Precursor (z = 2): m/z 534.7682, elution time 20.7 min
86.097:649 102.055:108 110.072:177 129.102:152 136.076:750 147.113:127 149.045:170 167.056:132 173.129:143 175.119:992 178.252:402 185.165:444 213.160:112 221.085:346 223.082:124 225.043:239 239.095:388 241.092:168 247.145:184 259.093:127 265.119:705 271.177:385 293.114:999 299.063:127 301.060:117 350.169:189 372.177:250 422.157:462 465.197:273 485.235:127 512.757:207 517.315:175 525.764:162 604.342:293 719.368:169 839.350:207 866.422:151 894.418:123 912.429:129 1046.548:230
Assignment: VIDDTNITR and a sodium ion in place of a proton (+21.982 Da), position not fixed by the fragments
Confidence: probable
Neutral mass: 1067.522 Da
Fragment matches: y1+ 175.119; y5+ 604.342; y6+ 719.368; y8++ 485.235; b2+ 213.160; b3+ 350.169; b4+ 465.197; b8+ 894.418; y7-NH3+ 839.350; a2+ 185.165; a8+ 866.422; precursor-H2O++ 525.764; imm(L/I) 86.097

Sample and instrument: Derived from Homo sapiens. Proteins were cut into peptides with trypsin. The spectra come from Orbitrap Fusion Lumos, and fragmentation was by HCD.